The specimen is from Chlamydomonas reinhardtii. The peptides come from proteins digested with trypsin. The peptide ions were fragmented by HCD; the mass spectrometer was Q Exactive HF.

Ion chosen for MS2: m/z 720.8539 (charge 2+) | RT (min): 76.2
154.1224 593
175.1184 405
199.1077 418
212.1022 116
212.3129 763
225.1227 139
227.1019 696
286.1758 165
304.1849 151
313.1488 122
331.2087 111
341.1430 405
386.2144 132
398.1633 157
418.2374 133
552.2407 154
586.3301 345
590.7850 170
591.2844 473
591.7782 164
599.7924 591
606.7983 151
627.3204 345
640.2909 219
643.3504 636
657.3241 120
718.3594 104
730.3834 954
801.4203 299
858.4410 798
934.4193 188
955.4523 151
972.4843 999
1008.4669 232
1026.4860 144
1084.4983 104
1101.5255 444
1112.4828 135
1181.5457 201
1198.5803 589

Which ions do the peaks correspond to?
175.1184 [y1 +R], 331.2087 [y3 +GV], 418.2374 [y4 +S], 586.3301 [y6 +PA], 643.3504 [y7 +G], 730.3834 [y8 +S], 801.4203 [y9 +A], 858.4410 [y10 +G], 972.4843 [y11 +N], 1101.5255 [y12 +E], 1198.5803 [y13 +P], 599.7924 [y13++], 640.2909 [b6], 955.4523 [y11-NH3], 1084.4983 [y12-NH3], 1181.5457 [y13-NH3], 590.7850 [y13-H2O++], 591.2844 [y13-NH3++], 225.1227 [b2-H2O], 934.4193 [b10-H2O], 199.1077 [int. PE-CO], 227.1019 [int. PE], 313.1488 [int. ASGP], 341.1430 [int. PEN], 398.1633 [int. PENG]

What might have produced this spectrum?
(+42.01)-SLPENGASGPASGVR (high)

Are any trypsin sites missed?
None present.

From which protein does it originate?
UDENN domain-containing protein (CHLRE_14g633500v5, A0A2K3CYX7), residues 2 to 16.